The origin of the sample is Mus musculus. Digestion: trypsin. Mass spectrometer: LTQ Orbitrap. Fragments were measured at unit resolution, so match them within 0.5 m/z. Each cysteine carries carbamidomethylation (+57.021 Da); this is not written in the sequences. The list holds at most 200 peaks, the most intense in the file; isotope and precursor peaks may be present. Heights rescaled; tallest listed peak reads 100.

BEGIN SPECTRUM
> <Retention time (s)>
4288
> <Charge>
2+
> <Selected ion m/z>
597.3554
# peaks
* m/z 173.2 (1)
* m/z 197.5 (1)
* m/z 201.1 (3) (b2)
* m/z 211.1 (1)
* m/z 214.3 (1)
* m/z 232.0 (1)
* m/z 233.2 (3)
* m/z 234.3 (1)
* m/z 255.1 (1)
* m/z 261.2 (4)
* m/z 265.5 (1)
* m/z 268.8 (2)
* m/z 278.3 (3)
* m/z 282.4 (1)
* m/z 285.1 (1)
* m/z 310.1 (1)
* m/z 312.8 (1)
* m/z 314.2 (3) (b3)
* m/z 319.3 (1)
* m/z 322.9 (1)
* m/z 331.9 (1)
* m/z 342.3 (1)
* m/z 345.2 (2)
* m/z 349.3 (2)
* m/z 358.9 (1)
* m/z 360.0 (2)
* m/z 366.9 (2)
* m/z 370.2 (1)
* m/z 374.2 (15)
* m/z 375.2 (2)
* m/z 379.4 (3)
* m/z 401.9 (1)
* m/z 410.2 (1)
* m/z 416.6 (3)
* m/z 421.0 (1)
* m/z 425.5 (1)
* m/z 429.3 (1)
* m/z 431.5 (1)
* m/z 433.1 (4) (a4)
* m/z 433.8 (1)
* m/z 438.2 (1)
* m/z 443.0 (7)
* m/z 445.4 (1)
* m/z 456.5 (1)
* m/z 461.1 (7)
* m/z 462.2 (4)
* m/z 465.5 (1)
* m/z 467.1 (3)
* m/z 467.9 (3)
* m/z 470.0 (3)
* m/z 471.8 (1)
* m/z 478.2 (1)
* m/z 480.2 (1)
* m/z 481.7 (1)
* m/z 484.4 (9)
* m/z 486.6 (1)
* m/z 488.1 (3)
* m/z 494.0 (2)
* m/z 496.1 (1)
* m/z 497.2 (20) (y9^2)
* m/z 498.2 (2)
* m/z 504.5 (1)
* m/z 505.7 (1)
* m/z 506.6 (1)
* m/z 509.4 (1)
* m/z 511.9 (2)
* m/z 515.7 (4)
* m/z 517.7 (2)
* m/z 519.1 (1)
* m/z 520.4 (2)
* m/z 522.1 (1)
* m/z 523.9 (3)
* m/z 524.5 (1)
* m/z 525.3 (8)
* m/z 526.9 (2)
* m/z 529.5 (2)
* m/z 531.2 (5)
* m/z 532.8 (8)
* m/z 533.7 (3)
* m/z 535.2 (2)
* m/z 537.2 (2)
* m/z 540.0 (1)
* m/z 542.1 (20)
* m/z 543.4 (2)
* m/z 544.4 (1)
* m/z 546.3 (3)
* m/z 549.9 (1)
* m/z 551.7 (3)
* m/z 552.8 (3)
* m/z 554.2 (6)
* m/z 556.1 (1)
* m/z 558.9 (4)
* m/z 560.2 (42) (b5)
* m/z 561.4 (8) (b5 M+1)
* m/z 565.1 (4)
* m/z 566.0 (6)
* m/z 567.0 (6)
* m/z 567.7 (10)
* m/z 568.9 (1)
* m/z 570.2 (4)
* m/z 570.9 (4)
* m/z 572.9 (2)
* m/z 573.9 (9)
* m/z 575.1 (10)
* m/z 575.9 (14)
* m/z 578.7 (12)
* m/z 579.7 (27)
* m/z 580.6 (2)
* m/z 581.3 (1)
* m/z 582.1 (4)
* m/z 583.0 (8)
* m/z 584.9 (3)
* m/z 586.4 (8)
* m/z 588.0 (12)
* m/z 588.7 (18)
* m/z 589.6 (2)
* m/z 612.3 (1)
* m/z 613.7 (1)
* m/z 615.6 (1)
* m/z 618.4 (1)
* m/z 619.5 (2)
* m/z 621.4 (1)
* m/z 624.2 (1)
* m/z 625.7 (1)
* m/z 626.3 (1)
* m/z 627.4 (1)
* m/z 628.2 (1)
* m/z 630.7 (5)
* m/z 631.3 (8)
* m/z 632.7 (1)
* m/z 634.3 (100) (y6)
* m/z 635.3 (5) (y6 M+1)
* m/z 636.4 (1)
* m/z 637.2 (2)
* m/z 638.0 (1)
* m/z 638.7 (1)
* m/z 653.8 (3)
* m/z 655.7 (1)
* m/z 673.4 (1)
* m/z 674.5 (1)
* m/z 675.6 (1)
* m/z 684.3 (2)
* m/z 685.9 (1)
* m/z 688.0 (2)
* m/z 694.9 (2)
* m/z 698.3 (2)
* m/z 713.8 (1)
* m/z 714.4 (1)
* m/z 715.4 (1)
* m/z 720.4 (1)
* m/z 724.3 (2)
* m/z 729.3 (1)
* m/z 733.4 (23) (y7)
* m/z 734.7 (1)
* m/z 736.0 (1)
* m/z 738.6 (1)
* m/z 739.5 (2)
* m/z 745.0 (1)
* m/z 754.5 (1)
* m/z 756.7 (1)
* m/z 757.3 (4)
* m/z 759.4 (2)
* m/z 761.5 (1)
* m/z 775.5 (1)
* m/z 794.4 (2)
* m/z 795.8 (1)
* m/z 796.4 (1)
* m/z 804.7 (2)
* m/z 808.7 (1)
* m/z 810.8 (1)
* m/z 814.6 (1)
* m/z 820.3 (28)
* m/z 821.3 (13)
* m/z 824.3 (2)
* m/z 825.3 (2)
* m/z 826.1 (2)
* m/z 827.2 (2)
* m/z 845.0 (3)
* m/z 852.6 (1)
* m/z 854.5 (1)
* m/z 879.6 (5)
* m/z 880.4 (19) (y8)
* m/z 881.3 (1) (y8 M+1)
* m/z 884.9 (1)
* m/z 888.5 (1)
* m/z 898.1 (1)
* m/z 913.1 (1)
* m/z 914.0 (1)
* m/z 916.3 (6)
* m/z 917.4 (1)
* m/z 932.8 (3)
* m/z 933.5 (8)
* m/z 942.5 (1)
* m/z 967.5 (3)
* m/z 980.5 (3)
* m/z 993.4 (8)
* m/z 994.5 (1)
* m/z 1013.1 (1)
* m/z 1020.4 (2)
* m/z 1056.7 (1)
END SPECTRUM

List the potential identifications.
SILFVPTSAPR(+6.02)
Certainty: 99%
Could also be: none